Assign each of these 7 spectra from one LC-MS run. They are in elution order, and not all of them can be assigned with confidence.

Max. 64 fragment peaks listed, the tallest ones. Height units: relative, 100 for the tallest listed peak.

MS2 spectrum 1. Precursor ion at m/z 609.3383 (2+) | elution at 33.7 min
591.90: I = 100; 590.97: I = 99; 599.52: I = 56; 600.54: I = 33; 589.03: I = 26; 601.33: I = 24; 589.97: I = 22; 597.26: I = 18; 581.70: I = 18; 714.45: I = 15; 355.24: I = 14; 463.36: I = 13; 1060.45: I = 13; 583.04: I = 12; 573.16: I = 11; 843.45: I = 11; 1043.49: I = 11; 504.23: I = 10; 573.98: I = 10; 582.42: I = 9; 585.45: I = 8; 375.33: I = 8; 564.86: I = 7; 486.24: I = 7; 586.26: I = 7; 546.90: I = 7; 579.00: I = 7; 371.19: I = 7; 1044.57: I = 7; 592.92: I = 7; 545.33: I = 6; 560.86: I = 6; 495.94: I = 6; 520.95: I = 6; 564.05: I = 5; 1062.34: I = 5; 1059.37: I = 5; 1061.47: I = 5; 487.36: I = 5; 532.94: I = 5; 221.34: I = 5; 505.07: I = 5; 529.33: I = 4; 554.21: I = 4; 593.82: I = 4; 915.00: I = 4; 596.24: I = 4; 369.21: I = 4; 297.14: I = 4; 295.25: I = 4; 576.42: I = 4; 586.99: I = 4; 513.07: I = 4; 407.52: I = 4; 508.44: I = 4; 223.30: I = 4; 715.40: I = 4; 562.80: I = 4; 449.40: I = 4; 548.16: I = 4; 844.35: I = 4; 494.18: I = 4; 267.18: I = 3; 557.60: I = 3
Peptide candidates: {"K(tmt)QVEEAER": "medium"}
Observed mass: 1216.662 Da
Fragment assignments:
591.90: I = 100 (?); 590.97: I = 99 (?); 599.52: I = 56 (?); 600.54: I = 33 (?); 589.03: I = 26 (?); 601.33: I = 24 (?); 589.97: I = 22 (?); 597.26: I = 18 (?); 581.70: I = 18 (?); 714.45: I = 15 (b4); 355.24: I = 14 (?); 463.36: I = 13 (?); 1060.45: I = 13 (?); 583.04: I = 12 (?); 573.16: I = 11 (?); 843.45: I = 11 (b5); 1043.49: I = 11 (b7); 504.23: I = 10 (y4); 573.98: I = 10 (?); 582.42: I = 9 (?); 585.45: I = 8 (b3); 375.33: I = 8 (y3); 564.86: I = 7 (?); 486.24: I = 7 (?); 586.26: I = 7 (?); 546.90: I = 7 (?); 579.00: I = 7 (?); 371.19: I = 7 (?); 1044.57: I = 7 (b7 isotope); 592.92: I = 7 (?); 545.33: I = 6 (?); 560.86: I = 6 (?); 495.94: I = 6 (?); 520.95: I = 6 (?); 564.05: I = 5 (?); 1062.34: I = 5 (?); 1059.37: I = 5 (?); 1061.47: I = 5 (?); 487.36: I = 5 (?); 532.94: I = 5 (?); 221.34: I = 5 (?); 505.07: I = 5 (?); 529.33: I = 4 (?); 554.21: I = 4 (?); 593.82: I = 4 (?); 915.00: I = 4 (?); 596.24: I = 4 (?); 369.21: I = 4 (?); 297.14: I = 4 (?); 295.25: I = 4 (?); 576.42: I = 4 (?); 586.99: I = 4 (?); 513.07: I = 4 (?); 407.52: I = 4 (?); 508.44: I = 4 (?); 223.30: I = 4 (?); 715.40: I = 4 (?); 562.80: I = 4 (?); 449.40: I = 4 (?); 548.16: I = 4 (?); 844.35: I = 4 (b5 isotope); 494.18: I = 4 (?); 267.18: I = 3 (?); 557.60: I = 3 (?)

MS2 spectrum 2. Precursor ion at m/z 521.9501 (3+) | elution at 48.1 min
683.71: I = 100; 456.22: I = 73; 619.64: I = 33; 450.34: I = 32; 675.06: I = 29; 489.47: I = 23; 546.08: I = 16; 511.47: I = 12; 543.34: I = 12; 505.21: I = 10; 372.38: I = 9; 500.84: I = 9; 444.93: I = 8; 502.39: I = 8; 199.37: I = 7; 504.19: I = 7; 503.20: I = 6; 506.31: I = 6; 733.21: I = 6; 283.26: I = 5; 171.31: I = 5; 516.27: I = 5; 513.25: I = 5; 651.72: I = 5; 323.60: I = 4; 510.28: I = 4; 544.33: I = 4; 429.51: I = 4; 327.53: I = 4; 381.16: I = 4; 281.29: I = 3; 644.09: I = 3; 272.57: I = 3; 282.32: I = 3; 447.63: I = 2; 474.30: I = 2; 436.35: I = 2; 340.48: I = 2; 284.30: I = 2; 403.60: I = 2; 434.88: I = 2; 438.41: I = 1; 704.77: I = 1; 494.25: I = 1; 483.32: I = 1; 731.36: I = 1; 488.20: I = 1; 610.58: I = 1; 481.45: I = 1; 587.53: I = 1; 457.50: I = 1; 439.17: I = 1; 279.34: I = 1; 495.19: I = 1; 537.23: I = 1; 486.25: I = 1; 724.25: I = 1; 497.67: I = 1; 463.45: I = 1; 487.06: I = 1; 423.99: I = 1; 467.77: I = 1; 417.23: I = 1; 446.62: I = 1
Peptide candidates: {"VVQM(ox)SNEDIK(tmt)R": "high"}
Mods: oxidation on M4 and a TMT 6/10/11-plex tag on K10 | Share of listed intensity explained: 49% | Observed mass: 1562.828 Da | Order not fixed by the main ion series: N6-R11
Fragment assignments:
683.71: I = 100 (y9^2+); 456.22: I = 73 (y9^3+ or b4-H2O); 619.64: I = 33 (y8^2+); 450.34: I = 32 (?); 675.06: I = 29 (?); 489.47: I = 23 (?); 546.08: I = 16 (y7^2+); 511.47: I = 12 (?); 543.34: I = 12 (b5-H2O); 505.21: I = 10 (?); 372.38: I = 9 (?); 500.84: I = 9 (?); 444.93: I = 8 (?); 502.39: I = 8 (y6^2+); 199.37: I = 7 (?); 504.19: I = 7 (?); 503.20: I = 6 (?); 506.31: I = 6 (?); 733.21: I = 6 (?); 283.26: I = 5 (?); 171.31: I = 5 (?); 516.27: I = 5 (?); 513.25: I = 5 (?); 651.72: I = 5 (?); 323.60: I = 4 (?); 510.28: I = 4 (?); 544.33: I = 4 (b5-H2O isotope); 429.51: I = 4 (?); 327.53: I = 4 (?); 381.16: I = 4 (?); 281.29: I = 3 (b5^2+); 644.09: I = 3 (?); 272.57: I = 3 (?); 282.32: I = 3 (?); 447.63: I = 2 (?); 474.30: I = 2 (b4); 436.35: I = 2 (?); 340.48: I = 2 (?); 284.30: I = 2 (?); 403.60: I = 2 (?); 434.88: I = 2 (?); 438.41: I = 1 (?); 704.77: I = 1 (?); 494.25: I = 1 (?); 483.32: I = 1 (?); 731.36: I = 1 (?); 488.20: I = 1 (?); 610.58: I = 1 (?); 481.45: I = 1 (?); 587.53: I = 1 (?); 457.50: I = 1 (?); 439.17: I = 1 (?); 279.34: I = 1 (?); 495.19: I = 1 (?); 537.23: I = 1 (?); 486.25: I = 1 (?); 724.25: I = 1 (?); 497.67: I = 1 (?); 463.45: I = 1 (?); 487.06: I = 1 (?); 423.99: I = 1 (?); 467.77: I = 1 (?); 417.23: I = 1 (?); 446.62: I = 1 (?)

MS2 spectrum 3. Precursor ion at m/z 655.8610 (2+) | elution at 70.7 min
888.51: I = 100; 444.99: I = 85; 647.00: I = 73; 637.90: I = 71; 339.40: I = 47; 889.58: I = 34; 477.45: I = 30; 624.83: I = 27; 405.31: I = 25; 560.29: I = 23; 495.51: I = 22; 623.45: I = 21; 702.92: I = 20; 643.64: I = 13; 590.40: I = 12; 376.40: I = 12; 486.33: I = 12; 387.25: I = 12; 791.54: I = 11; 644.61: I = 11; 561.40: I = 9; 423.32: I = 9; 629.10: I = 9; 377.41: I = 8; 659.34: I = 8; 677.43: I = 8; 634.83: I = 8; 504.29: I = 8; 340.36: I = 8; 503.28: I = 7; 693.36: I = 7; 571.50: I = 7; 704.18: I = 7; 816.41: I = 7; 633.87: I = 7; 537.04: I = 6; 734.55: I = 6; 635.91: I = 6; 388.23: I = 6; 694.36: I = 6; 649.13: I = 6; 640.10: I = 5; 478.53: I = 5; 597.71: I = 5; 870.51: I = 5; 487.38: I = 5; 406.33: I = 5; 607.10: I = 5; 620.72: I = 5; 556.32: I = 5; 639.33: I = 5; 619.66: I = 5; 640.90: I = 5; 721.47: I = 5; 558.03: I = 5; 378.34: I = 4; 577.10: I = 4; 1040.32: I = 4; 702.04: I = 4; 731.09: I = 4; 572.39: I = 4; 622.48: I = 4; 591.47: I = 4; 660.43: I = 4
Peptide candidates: {"YGTTPGGSITK(tmt)": "high"}
Mods: a TMT 6/10/11-plex tag on K11 | Share of listed intensity explained: 50% | Observed mass: 1309.707 Da | Order not fixed by the main ion series: Y1-T3
Fragment assignments:
888.51: I = 100 (y7); 444.99: I = 85 (y7^2+); 647.00: I = 73 (parent-H2O^2+); 637.90: I = 71 (?); 339.40: I = 47 (?); 889.58: I = 34 (y7 isotope); 477.45: I = 30 (y2); 624.83: I = 27 (?); 405.31: I = 25 (b4-H2O); 560.29: I = 23 (?); 495.51: I = 22 (y8^2+); 623.45: I = 21 (?); 702.92: I = 20 (?); 643.64: I = 13 (?); 590.40: I = 12 (y3); 376.40: I = 12 (y1); 486.33: I = 12 (?); 387.25: I = 12 (?); 791.54: I = 11 (y6); 644.61: I = 11 (?); 561.40: I = 9 (?); 423.32: I = 9 (b4); 629.10: I = 9 (?); 377.41: I = 8 (?); 659.34: I = 8 (?); 677.43: I = 8 (y4); 634.83: I = 8 (?); 504.29: I = 8 (?); 340.36: I = 8 (?); 503.28: I = 7 (?); 693.36: I = 7 (?); 571.50: I = 7 (?); 704.18: I = 7 (?); 816.41: I = 7 (b9-H2O); 633.87: I = 7 (?); 537.04: I = 6 (?); 734.55: I = 6 (y5); 635.91: I = 6 (?); 388.23: I = 6 (?); 694.36: I = 6 (?); 649.13: I = 6 (?); 640.10: I = 5 (?); 478.53: I = 5 (y2 isotope); 597.71: I = 5 (?); 870.51: I = 5 (y7-H2O); 487.38: I = 5 (?); 406.33: I = 5 (b4-H2O isotope); 607.10: I = 5 (?); 620.72: I = 5 (?); 556.32: I = 5 (?); 639.33: I = 5 (?); 619.66: I = 5 (?); 640.90: I = 5 (?); 721.47: I = 5 (b8); 558.03: I = 5 (?); 378.34: I = 4 (?); 577.10: I = 4 (?); 1040.32: I = 4 (?); 702.04: I = 4 (?); 731.09: I = 4 (?); 572.39: I = 4 (?); 622.48: I = 4 (?); 591.47: I = 4 (y3 isotope); 660.43: I = 4 (?)

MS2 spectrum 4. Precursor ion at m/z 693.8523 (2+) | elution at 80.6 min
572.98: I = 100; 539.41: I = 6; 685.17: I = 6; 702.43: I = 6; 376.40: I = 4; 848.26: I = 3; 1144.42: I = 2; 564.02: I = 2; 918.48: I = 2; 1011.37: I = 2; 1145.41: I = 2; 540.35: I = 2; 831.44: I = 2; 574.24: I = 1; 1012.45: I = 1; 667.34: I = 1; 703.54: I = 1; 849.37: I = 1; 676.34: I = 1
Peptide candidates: {"LEPESEYYK(tmt)": "high"}
Mods: a TMT 6/10/11-plex tag on K9 | Share of listed intensity explained: 93% | Observed mass: 1385.690 Da | Order not fixed by the main ion series: L1-E2, P3-E4, S5-E6
Fragment assignments:
572.98: I = 100 (y7^2+); 539.41: I = 6 (y2); 685.17: I = 6 (?); 702.43: I = 6 (y3); 376.40: I = 4 (y1); 848.26: I = 3 (b7); 1144.42: I = 2 (y7); 564.02: I = 2 (y7-H2O^2+); 918.48: I = 2 (y5); 1011.37: I = 2 (b8); 1145.41: I = 2 (y7 isotope); 540.35: I = 2 (y2 isotope); 831.44: I = 2 (?); 574.24: I = 1 (?); 1012.45: I = 1 (b8 isotope); 667.34: I = 1 (b6-H2O); 703.54: I = 1 (y3 isotope); 849.37: I = 1 (b7 isotope); 676.34: I = 1 (?)

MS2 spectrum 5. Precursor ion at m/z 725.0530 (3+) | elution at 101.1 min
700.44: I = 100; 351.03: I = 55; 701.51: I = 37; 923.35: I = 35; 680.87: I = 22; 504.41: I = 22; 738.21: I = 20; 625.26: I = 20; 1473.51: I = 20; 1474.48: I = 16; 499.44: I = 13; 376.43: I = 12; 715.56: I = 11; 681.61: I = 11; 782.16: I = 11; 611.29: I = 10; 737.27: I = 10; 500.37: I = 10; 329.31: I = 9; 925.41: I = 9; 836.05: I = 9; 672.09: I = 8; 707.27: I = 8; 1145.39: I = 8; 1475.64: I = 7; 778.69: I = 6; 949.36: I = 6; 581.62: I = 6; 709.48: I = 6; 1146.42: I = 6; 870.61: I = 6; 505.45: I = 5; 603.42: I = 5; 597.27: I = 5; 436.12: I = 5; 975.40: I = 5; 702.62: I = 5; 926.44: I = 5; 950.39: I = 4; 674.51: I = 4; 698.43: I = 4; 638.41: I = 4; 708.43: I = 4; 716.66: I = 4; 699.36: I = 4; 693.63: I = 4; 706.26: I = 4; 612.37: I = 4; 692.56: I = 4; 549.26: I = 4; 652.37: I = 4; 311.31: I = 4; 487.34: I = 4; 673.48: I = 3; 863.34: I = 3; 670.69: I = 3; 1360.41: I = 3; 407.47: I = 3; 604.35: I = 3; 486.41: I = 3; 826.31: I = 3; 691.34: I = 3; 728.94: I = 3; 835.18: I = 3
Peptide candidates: {"EAQPGQSQVSYQGLPVQK(tmt)": "high"}
Mods: a TMT 6/10/11-plex tag on K18 | Share of listed intensity explained: 70% | Observed mass: 2172.137 Da | Order not fixed by the main ion series: E1-Q3, P4-Q6, S10-Q12
Fragment assignments:
700.44: I = 100 (y4); 351.03: I = 55 (y4^2+); 701.51: I = 37 (y4 isotope); 923.35: I = 35 (y15^2+); 680.87: I = 22 (b13^2+); 504.41: I = 22 (y2); 738.21: I = 20 (y11^2+); 625.26: I = 20 (y9^2+); 1473.51: I = 20 (b14); 1474.48: I = 16 (b14 isotope); 499.44: I = 13 (?); 376.43: I = 12 (y1); 715.56: I = 11 (?); 681.61: I = 11 (?); 782.16: I = 11 (y12^2+); 611.29: I = 10 (b6); 737.27: I = 10 (b14^2+); 500.37: I = 10 (?); 329.31: I = 9 (b3); 925.41: I = 9 (b9); 836.05: I = 9 (?); 672.09: I = 8 (?); 707.27: I = 8 (?); 1145.39: I = 8 (?); 1475.64: I = 7 (?); 778.69: I = 6 (?); 949.36: I = 6 (?); 581.62: I = 6 (?); 709.48: I = 6 (?); 1146.42: I = 6 (?); 870.61: I = 6 (y6); 505.45: I = 5 (y2 isotope); 603.42: I = 5 (y3); 597.27: I = 5 (?); 436.12: I = 5 (?); 975.40: I = 5 (?); 702.62: I = 5 (?); 926.44: I = 5 (b9 isotope); 950.39: I = 4 (?); 674.51: I = 4 (y10^2+); 698.43: I = 4 (b7); 638.41: I = 4 (?); 708.43: I = 4 (?); 716.66: I = 4 (?); 699.36: I = 4 (?); 693.63: I = 4 (?); 706.26: I = 4 (?); 612.37: I = 4 (b6 isotope); 692.56: I = 4 (?); 549.26: I = 4 (?); 652.37: I = 4 (b12^2+); 311.31: I = 4 (?); 487.34: I = 4 (y2-NH3); 673.48: I = 3 (?); 863.34: I = 3 (?); 670.69: I = 3 (?); 1360.41: I = 3 (?); 407.47: I = 3 (y5^2+); 604.35: I = 3 (?); 486.41: I = 3 (y2-H2O); 826.31: I = 3 (b8); 691.34: I = 3 (?); 728.94: I = 3 (?); 835.18: I = 3 (?)

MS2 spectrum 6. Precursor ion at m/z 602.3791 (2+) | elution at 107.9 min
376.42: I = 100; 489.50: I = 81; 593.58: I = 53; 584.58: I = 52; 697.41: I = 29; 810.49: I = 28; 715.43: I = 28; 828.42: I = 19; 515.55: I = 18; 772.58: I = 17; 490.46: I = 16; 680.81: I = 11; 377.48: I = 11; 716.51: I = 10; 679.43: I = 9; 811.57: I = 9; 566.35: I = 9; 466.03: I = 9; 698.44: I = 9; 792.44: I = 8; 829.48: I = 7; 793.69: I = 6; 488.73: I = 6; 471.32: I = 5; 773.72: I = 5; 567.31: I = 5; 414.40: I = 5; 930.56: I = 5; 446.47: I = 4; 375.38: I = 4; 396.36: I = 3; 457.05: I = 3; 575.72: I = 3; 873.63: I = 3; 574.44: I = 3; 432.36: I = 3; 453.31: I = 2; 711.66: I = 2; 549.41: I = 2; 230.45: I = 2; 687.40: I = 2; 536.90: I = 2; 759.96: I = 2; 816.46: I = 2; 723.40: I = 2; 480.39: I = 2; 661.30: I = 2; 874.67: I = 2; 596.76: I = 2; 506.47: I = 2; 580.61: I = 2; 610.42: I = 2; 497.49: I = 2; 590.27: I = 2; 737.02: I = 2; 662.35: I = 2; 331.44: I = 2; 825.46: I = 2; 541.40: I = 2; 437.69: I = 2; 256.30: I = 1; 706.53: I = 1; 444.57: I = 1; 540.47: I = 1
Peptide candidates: {"SSVGTGLLLK(tmt)": "high"}
Mods: a TMT 6/10/11-plex tag on K10 | Share of listed intensity explained: 78% | Observed mass: 1202.744 Da | Order not fixed by the main ion series: G6-L8
Fragment assignments:
376.42: I = 100 (y1); 489.50: I = 81 (y2); 593.58: I = 53 (parent-H2O^2+); 584.58: I = 52 (y3-H2O); 697.41: I = 29 (b8-H2O or y4-H2O); 810.49: I = 28 (b9-H2O); 715.43: I = 28 (b8 or y4); 828.42: I = 19 (b9); 515.55: I = 18 (y8^2+); 772.58: I = 17 (y5); 490.46: I = 16 (y2 isotope); 680.81: I = 11 (?); 377.48: I = 11 (y1 isotope); 716.51: I = 10 (?); 679.43: I = 9 (?); 811.57: I = 9 (b9-H2O isotope); 566.35: I = 9 (?); 466.03: I = 9 (y7^2+); 698.44: I = 9 (?); 792.44: I = 8 (?); 829.48: I = 7 (b9 isotope); 793.69: I = 6 (?); 488.73: I = 6 (?); 471.32: I = 5 (?); 773.72: I = 5 (y5 isotope); 567.31: I = 5 (?); 414.40: I = 5 (b5-H2O); 930.56: I = 5 (y7); 446.47: I = 4 (?); 375.38: I = 4 (?); 396.36: I = 3 (?); 457.05: I = 3 (?); 575.72: I = 3 (?); 873.63: I = 3 (y6); 574.44: I = 3 (a7); 432.36: I = 3 (b5); 453.31: I = 2 (?); 711.66: I = 2 (?); 549.41: I = 2 (?); 230.45: I = 2 (?); 687.40: I = 2 (?); 536.90: I = 2 (?); 759.96: I = 2 (?); 816.46: I = 2 (?); 723.40: I = 2 (?); 480.39: I = 2 (?); 661.30: I = 2 (?); 874.67: I = 2 (y6 isotope); 596.76: I = 2 (?); 506.47: I = 2 (?); 580.61: I = 2 (?); 610.42: I = 2 (?); 497.49: I = 2 (?); 590.27: I = 2 (?); 737.02: I = 2 (?); 662.35: I = 2 (?); 331.44: I = 2 (?); 825.46: I = 2 (?); 541.40: I = 2 (?); 437.69: I = 2 (?); 256.30: I = 1 (?); 706.53: I = 1 (?); 444.57: I = 1 (?); 540.47: I = 1 (?)

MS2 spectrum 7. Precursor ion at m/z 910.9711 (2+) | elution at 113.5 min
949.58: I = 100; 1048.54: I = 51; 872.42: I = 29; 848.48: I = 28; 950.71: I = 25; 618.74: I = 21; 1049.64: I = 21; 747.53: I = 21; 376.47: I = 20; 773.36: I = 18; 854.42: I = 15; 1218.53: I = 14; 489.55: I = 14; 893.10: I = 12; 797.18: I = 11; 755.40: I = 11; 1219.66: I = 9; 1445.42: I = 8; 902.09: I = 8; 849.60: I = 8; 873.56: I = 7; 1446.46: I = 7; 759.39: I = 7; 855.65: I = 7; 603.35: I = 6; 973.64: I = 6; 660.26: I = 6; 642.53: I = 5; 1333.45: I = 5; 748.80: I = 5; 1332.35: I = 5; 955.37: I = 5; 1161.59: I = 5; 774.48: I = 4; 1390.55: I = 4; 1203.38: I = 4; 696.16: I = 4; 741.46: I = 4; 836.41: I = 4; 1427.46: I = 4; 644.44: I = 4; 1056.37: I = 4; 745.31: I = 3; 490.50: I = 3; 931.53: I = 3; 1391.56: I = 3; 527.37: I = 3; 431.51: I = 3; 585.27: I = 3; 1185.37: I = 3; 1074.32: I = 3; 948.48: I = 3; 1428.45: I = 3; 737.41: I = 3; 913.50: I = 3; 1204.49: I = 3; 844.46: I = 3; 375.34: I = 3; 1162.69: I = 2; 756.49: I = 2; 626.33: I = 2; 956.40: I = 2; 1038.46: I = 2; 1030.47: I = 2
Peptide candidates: {"IDSDGDGLVTTEELK(tmt)": "high"}
Mods: a TMT 6/10/11-plex tag on K15 | Share of listed intensity explained: 77% | Observed mass: 1819.928 Da | Order not fixed by the main ion series: I1-D2, S3-D4, G5-D6
Fragment assignments:
949.58: I = 100 (y6); 1048.54: I = 51 (y7); 872.42: I = 29 (b9); 848.48: I = 28 (y5); 950.71: I = 25 (y6 isotope); 618.74: I = 21 (?); 1049.64: I = 21 (y7 isotope); 747.53: I = 21 (y4); 376.47: I = 20 (y1); 773.36: I = 18 (b8); 854.42: I = 15 (b9-H2O or y14^2+); 1218.53: I = 14 (y9); 489.55: I = 14 (y2); 893.10: I = 12 (?); 797.18: I = 11 (y13^2+); 755.40: I = 11 (b8-H2O); 1219.66: I = 9 (y9 isotope); 1445.42: I = 8 (?); 902.09: I = 8 (parent-H2O^2+); 849.60: I = 8 (y5 isotope); 873.56: I = 7 (b9 isotope); 1446.46: I = 7 (?); 759.39: I = 7 (?); 855.65: I = 7 (?); 603.35: I = 6 (b6); 973.64: I = 6 (b10); 660.26: I = 6 (b7); 642.53: I = 5 (?); 1333.45: I = 5 (?); 748.80: I = 5 (?); 1332.35: I = 5 (?); 955.37: I = 5 (b10-H2O); 1161.59: I = 5 (y8); 774.48: I = 4 (b8 isotope); 1390.55: I = 4 (?); 1203.38: I = 4 (b12); 696.16: I = 4 (y11^2+); 741.46: I = 4 (?); 836.41: I = 4 (?); 1427.46: I = 4 (?); 644.44: I = 4 (?); 1056.37: I = 4 (b11-H2O); 745.31: I = 3 (?); 490.50: I = 3 (y2 isotope); 931.53: I = 3 (y6-H2O); 1391.56: I = 3 (?); 527.37: I = 3 (?); 431.51: I = 3 (?); 585.27: I = 3 (b6-H2O); 1185.37: I = 3 (?); 1074.32: I = 3 (?); 948.48: I = 3 (?); 1428.45: I = 3 (?); 737.41: I = 3 (?); 913.50: I = 3 (?); 1204.49: I = 3 (b12 isotope); 844.46: I = 3 (a9); 375.34: I = 3 (?); 1162.69: I = 2 (y8 isotope); 756.49: I = 2 (b8-H2O isotope); 626.33: I = 2 (?); 956.40: I = 2 (b10-H2O isotope); 1038.46: I = 2 (?); 1030.47: I = 2 (?)

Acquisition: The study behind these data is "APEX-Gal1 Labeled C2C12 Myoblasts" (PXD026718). The sample derives from Mus musculus. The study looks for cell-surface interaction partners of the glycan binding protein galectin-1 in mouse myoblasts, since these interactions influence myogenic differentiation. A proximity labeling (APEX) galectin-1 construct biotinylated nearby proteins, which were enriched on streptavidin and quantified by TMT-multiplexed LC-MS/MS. Sample details: strain: C2C12; material: myoblast cells; treatment: APEX-galectin-1 proximity labeling; extract: streptavidin enrichment of biotinylated proteins. The proteins underwent trypsin digestion. Which instrument and fragmentation? Orbitrap Fusion and CID. Low-resolution MS/MS; allow 0.5 m/z on fragment masses.